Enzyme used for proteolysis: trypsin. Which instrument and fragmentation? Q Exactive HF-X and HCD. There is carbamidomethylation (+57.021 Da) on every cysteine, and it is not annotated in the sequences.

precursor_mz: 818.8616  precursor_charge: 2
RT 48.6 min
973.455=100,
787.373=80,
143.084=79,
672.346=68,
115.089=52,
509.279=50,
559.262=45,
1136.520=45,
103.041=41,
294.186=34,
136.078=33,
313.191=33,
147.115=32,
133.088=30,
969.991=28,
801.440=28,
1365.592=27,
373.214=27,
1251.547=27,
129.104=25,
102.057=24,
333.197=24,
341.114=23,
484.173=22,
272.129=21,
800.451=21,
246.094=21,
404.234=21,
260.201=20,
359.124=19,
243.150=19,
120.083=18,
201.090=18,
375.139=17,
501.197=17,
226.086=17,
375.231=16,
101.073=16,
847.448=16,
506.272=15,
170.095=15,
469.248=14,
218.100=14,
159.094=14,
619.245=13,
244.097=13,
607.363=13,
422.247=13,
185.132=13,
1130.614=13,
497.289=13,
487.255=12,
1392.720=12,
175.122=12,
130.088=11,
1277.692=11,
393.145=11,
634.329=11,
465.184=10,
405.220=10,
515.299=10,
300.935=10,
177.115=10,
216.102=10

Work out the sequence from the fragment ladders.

For precursor m/z 818.8616 and charge 2+: neutral mass 1635.709 Da.

For the y series, read from the C-terminus and start from water plus a proton (19.018):
y1 147.115: +128.097 = K
y2 294.186: +147.071 = F
y3 422.247: +128.061 = Q
y4 509.279: +87.032 = S
y5 672.346: +163.067 = Y
y6 787.373: +115.027 = D
y7 973.455: +186.082 = W
y8 1136.520: +163.065 = Y
y9 1251.547: +115.027 = D
y10 1365.592: +114.045 = N
Delta mass, final y ion to intact peptide (MH+): 271.12 = a gap (could be D + R, in either order)

For the b series, read from the N-terminus and start from a proton (1.007):
b2 143.084: +142.077 = possibly A + A
b3 272.129: +129.045 = E
b5 501.197: +229.068 = a gap (could be D + N, in either order)

Together the steps give {142.077}ENDYWDYSQFK, with each open stretch written as its mass.

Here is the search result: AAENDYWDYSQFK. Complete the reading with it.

- AA: calculated 142.074, observed 142.077
The peptide's calculated mass is 1635.684 Da.

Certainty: very high, 99%
Marked peaks: 973.46: y(7) | 787.37: y(6) | 143.08: b(2) | 672.35: y(5) | 115.09: a(2) | 509.28: y(4) | 1136.52: y(8) | 294.19: y(2) | 136.08: imm Y | 147.12: y(1) | 1365.59: y(10) | 1251.55: y(9) | 129.10: y(1)-H2O | 102.06: imm E | 341.11: int. END-H2O | 484.17: b(5)-NH3 | 272.13: b(3) | 404.23: y(3)-H2O | 359.12: int. END | 120.08: imm F | 201.09: int. AE | 501.20: b(5) | 226.09: int. EN-H2O | 101.07: imm Q | 159.09: imm W | 244.10: int. EN | 422.25: y(3) | 130.09: y(1)-NH3 | 393.15: int. NDY | 465.18: int. DYW | 405.22: y(3)-NH3 | 216.10: int. SQ